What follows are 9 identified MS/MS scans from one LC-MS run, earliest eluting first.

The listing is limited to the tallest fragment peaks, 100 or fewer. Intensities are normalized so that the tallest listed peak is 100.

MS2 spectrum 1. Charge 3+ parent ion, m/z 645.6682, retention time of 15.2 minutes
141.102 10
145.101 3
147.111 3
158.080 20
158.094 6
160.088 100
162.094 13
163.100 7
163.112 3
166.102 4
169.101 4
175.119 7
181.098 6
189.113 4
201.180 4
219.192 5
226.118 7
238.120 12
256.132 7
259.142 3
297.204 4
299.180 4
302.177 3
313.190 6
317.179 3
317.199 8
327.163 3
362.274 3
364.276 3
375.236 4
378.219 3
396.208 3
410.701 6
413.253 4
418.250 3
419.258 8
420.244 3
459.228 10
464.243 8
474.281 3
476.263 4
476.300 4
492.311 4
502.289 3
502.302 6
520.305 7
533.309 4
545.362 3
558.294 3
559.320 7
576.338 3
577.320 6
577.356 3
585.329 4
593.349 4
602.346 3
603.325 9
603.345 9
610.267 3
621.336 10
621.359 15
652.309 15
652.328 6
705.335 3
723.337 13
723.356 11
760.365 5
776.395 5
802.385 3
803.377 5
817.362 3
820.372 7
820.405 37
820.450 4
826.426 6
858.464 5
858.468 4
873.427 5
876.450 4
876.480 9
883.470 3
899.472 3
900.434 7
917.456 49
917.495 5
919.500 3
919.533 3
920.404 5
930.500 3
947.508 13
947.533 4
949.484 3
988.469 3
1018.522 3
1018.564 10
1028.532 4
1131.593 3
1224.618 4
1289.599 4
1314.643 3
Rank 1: [+304.2054]-NTTPTGAAPPAGMTSTR [0.99]
Mods: an iTRAQ 8-plex tag on the N-terminus
Order not fixed by the main ion series: P4-G6, G12-M13, T14-T16
Identified fragments:
ion	m/z
y1	175.119
y4	464.243
y6	652.309
y7	723.337
y8	820.405
y8^2	410.701
y9	917.456
y9^2	459.228
y10	988.469
y14	1314.643
b1	419.258
b2	520.305
b3	621.359
b6	876.480
b7	947.508
b8	1018.564
y1-17	158.094
y2-17	259.142
y7-18	705.335
y8-18	802.385
y8-17	803.377
y9-17	900.434
b2-18	502.289
b3-18	603.345
b6-18	858.464
b7-17	930.500
a2	492.311
a3	593.349
PAG internal	226.118

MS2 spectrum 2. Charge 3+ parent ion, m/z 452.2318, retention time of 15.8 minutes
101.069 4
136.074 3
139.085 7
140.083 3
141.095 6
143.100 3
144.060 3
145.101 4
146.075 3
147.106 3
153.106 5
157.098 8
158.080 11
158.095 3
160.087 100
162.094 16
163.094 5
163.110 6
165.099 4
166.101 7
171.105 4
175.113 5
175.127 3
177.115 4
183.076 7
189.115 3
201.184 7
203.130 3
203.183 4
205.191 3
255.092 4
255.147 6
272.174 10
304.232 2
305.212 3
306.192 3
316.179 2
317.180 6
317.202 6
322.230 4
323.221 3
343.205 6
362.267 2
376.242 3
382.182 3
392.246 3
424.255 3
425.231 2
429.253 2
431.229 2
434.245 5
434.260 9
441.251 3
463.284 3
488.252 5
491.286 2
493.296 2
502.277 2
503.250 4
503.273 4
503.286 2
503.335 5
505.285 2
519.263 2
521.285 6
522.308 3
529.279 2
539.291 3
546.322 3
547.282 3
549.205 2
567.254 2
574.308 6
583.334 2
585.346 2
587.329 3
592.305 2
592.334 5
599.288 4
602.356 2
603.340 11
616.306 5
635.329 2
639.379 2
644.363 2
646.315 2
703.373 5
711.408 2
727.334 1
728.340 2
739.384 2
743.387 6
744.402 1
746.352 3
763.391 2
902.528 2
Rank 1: [+304.2054]-ESAFQSEPR [0.99]
Mods: an iTRAQ 8-plex tag on the N-terminus
Order not fixed by the main ion series: S6-E7, P8-R9
Identified fragments:
ion	m/z
y2	272.174
y4	488.252
y5	616.306
y6	763.391
b1	434.260
b2	521.285
b3	592.334
b4	739.384
y1-17	158.095
y2-17	255.147
y5-17	599.288
y6-17	746.352
b2-18	503.273
b3-18	574.308
a2	493.296
a4	711.408

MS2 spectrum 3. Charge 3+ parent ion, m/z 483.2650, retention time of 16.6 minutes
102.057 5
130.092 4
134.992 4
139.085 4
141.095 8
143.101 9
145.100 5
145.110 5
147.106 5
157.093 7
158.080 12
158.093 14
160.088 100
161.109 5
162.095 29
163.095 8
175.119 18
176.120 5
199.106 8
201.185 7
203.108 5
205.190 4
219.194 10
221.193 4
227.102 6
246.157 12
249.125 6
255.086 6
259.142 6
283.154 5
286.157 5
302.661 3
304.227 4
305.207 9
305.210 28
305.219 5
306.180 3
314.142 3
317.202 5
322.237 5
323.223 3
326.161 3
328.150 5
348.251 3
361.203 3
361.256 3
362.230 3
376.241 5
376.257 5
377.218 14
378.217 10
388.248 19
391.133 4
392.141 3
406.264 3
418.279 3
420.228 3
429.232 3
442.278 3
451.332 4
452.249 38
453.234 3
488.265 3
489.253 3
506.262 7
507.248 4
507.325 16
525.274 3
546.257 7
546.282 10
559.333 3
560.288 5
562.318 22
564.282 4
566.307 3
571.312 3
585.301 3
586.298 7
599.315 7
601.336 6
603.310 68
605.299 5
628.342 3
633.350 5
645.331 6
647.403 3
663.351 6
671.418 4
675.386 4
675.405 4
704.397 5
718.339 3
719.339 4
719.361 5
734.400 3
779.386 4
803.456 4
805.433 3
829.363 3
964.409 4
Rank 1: [+304.2054]-AEGLQVGQDAR [0.90]
Mods: an iTRAQ 8-plex tag on the N-terminus
Order not fixed by the main ion series: E2-G3, G7-D9
Identified fragments:
ion	m/z
y1	175.119
y2	246.157
y5	546.257
y6	645.331
b1	376.257
b3	562.318
b4	675.405
b5	803.456
y1-17	158.093
a1	348.251
a4	647.403
Imm-E	102.057
Apparently also in the isolation window: [+304.2054]-M[+15.9949]FEDPETTR/3 at m/z 482.57, with y3 377.218, y4 506.262, b2 599.315, y5 603.310, y6 718.339

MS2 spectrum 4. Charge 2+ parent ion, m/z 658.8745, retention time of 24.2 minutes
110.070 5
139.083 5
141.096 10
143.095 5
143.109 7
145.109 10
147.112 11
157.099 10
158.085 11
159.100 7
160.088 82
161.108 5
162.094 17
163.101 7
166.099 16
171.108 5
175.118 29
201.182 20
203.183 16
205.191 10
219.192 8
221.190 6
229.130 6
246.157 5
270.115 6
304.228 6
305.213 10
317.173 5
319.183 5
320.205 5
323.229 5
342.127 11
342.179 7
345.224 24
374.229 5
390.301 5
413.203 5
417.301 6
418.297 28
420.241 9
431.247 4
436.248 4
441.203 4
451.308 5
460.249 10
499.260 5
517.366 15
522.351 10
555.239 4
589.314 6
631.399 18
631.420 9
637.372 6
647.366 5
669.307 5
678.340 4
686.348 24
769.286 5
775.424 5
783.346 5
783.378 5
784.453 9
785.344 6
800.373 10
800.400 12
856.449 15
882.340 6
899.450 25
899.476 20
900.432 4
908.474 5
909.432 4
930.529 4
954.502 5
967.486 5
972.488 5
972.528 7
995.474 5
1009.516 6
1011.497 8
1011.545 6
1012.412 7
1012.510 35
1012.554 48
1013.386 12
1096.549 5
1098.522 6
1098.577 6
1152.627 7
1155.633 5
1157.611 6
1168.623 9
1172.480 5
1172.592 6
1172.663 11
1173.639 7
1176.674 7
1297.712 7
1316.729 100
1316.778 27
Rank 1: [+304.2054]-LVNPEDVAR [0.99]
Mods: an iTRAQ 8-plex tag on the N-terminus
Order not fixed by the main ion series: P4-E5
Identified fragments:
ion	m/z
y1	175.118
y2	246.157
y3	345.224
y4	460.249
y6	686.348
y7	800.400
y8	899.450
b1	418.297
b2	517.366
b3	631.399
b6	972.528
y2-17	229.130
y6-17	669.307
y7-17	783.378
b6-18	954.502
a1	390.301
PED internal	342.127
whole tag	305.213

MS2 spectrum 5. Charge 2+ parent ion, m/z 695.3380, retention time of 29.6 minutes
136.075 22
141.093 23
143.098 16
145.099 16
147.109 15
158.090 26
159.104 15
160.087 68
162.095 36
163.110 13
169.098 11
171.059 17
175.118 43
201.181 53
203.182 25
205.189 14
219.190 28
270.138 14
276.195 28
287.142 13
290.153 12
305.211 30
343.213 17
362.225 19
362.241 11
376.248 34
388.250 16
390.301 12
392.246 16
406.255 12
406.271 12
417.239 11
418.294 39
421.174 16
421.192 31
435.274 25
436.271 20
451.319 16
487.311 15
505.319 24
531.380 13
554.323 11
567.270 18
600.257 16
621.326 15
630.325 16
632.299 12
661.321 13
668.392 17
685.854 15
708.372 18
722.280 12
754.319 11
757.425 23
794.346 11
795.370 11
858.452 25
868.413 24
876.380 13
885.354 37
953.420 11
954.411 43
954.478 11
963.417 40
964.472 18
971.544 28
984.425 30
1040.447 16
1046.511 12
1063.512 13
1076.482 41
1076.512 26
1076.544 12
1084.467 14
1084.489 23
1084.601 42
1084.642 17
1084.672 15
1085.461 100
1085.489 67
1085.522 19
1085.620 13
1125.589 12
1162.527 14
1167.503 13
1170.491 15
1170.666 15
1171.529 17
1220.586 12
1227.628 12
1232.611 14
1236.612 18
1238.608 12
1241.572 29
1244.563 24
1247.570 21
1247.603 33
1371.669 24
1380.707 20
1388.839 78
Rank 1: [+304.2054]-TVYWDRDM [0.90]
Mods: an iTRAQ 8-plex tag on the N-terminus
Order not fixed by the main ion series: W4-D5, D7-M8
Identified fragments:
ion	m/z
y3	421.192
y5	722.280
y6	885.354
y7	984.425
b1	406.255
b2	505.319
b3	668.392
b6	1125.589
b2-18	487.311
Imm-Y	136.075
whole tag	305.211

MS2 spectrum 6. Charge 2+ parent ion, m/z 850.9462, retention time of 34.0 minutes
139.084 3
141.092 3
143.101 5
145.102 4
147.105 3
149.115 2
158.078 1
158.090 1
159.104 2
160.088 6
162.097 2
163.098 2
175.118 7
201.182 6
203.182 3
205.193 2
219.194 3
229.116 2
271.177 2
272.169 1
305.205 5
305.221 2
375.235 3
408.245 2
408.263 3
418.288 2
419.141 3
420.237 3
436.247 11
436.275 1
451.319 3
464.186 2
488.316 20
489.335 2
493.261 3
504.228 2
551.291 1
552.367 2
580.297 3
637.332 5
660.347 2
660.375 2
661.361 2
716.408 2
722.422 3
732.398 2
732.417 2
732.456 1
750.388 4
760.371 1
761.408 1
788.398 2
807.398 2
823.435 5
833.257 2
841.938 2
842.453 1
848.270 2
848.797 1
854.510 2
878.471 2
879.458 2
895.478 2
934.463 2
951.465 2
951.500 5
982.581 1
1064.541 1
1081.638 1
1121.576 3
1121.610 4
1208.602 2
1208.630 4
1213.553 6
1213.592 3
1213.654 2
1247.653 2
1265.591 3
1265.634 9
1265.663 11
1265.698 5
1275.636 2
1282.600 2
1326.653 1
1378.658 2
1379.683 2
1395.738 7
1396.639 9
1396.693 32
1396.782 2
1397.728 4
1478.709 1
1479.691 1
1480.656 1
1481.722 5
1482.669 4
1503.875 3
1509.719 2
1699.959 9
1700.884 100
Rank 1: [+304.2054]-MGSGIQYGDISLR [0.99]
Mods: an iTRAQ 8-plex tag on the N-terminus
Order not fixed by the main ion series: G8-D9, S11-L12
Identified fragments:
ion	m/z
y1	175.118
y3	375.235
y4	488.316
y6	660.375
y7	823.435
y8	951.500
y10	1121.610
y11	1208.630
y12	1265.663
b1	436.247
b3	580.297
b4	637.332
b6	878.471
b9	1213.592
b10	1326.653
y1-17	158.090
y2-17	271.177
y8-17	934.463
y12-18	1247.653
b5-18	732.398
b11-17	1396.693
a1	408.263
precursor-18^2	841.938
precursor-17^2	842.453

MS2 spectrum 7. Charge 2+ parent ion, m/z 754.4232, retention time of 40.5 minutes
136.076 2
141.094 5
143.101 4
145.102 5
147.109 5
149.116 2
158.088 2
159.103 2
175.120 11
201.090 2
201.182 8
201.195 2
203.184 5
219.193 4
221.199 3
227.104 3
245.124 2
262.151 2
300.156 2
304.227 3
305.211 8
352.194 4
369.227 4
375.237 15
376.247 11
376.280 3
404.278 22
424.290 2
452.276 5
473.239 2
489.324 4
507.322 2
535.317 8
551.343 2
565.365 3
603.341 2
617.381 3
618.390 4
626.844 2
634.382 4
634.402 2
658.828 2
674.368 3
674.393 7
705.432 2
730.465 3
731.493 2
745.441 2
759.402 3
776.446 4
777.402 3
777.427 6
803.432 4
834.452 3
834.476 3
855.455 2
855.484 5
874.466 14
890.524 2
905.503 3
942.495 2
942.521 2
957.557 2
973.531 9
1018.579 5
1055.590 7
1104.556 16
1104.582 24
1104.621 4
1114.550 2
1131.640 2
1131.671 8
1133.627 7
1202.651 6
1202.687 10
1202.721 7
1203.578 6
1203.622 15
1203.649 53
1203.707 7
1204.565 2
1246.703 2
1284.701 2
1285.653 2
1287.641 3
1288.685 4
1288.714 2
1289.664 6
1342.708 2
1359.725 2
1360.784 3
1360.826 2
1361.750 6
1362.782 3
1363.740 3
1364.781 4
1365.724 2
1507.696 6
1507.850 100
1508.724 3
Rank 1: [+304.2054]-VMVAEALDISR [0.99]
Mods: an iTRAQ 8-plex tag on the N-terminus
Order not fixed by the main ion series: none
Identified fragments:
ion	m/z
y1	175.120
y2	262.151
y3	375.237
y5	603.341
y6	674.393
y7	803.432
y8	874.466
y9	973.531
y10	1104.582
b1	404.278
b2	535.317
b3	634.382
b4	705.432
b5	834.476
b6	905.503
b7	1018.579
b8	1133.627
b9	1246.703
y2-17	245.124
y4-17	473.239
a1	376.280
a2	507.322
precursor	1507.850
VAE internal	300.156
whole tag	305.211

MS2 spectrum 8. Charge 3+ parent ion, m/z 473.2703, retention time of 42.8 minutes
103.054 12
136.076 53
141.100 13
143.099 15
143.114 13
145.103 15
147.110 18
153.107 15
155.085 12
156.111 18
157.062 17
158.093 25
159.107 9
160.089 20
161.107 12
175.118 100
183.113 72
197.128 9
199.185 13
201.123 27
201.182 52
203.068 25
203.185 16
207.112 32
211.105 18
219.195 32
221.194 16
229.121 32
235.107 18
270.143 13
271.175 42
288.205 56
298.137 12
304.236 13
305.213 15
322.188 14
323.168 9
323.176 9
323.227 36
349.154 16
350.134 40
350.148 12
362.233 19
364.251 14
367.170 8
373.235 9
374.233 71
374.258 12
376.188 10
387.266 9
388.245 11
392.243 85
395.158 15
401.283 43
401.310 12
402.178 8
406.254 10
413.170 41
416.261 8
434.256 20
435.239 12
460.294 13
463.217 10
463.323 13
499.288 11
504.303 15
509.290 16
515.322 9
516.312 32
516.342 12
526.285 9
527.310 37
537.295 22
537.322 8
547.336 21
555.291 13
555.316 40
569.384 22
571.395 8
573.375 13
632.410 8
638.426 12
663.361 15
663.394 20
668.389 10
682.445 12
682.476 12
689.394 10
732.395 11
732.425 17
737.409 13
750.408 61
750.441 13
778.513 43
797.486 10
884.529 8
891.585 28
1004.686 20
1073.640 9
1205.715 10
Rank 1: [+304.2054]-SYISFDILR [0.99]
Mods: an iTRAQ 8-plex tag on the N-terminus
Order not fixed by the main ion series: none
Identified fragments:
ion	m/z
y1	175.118
y2	288.205
y3	401.283
y4	516.312
y5	663.394
y6	750.408
b1	392.243
b2	555.316
b3	668.389
y1-17	158.093
y2-17	271.175
y4-17	499.288
y6-18	732.395
b2-18	537.295
b4-18	737.409
a1	364.251
a2	527.310
SFD internal	350.134
FDI internal	376.188
ISFD internal	463.217
Imm-Y	136.076
whole tag	305.213

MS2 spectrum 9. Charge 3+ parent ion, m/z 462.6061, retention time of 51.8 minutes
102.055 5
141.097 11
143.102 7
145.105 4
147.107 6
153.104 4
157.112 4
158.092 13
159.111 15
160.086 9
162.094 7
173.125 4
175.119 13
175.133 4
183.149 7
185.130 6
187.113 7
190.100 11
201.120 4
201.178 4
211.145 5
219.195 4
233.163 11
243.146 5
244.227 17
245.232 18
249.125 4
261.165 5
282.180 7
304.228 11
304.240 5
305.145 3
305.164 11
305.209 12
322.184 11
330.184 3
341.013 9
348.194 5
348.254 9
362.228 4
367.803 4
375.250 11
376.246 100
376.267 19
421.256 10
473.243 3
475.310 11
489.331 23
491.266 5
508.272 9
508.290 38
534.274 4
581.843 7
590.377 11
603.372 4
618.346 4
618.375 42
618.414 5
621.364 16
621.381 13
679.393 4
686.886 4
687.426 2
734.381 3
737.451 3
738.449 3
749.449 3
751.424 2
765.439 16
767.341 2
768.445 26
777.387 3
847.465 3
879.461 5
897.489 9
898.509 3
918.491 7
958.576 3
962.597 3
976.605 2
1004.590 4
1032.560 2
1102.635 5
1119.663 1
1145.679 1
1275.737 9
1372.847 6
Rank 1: [+304.2054]-AIEFLSVFR [0.99]
Mods: an iTRAQ 8-plex tag on the N-terminus
Order not fixed by the main ion series: none
Identified fragments:
ion	m/z
y1	175.119
y2	322.184
y3	421.256
y4	508.290
y5	621.364
y6	768.445
y7	897.489
b1	376.246
b2	489.331
b3	618.375
b4	765.439
y1-17	158.092
y2-17	305.164
y4-17	491.266
y5-18	603.372
y6-17	751.424
y7-18	879.461
a1	348.254
a3	590.377
a4	737.451
FLS internal	348.194
Imm-E	102.055
whole tag	305.209

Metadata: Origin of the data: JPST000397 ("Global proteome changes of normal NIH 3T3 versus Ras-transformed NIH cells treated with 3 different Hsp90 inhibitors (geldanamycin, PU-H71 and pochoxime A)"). The analysed material came from Mus musculus. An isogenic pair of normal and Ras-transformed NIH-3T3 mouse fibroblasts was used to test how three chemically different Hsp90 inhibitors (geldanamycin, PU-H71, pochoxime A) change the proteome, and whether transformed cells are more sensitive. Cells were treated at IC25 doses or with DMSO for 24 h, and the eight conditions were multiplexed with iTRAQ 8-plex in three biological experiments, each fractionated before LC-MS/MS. The sample: material: cultured fibroblast cells; time: 24 h treatment; medium: DMEM with 10% fetal bovine serum; mixed in run: normal NIH-3T3 and Ras-transformed NIH-3T3 cells treated with vehicle (DMSO), geldanamycin, PU-H71 or pochoxime A. Proteolysis was carried out with trypsin. Mass spectrometer used: TripleTOF 5600.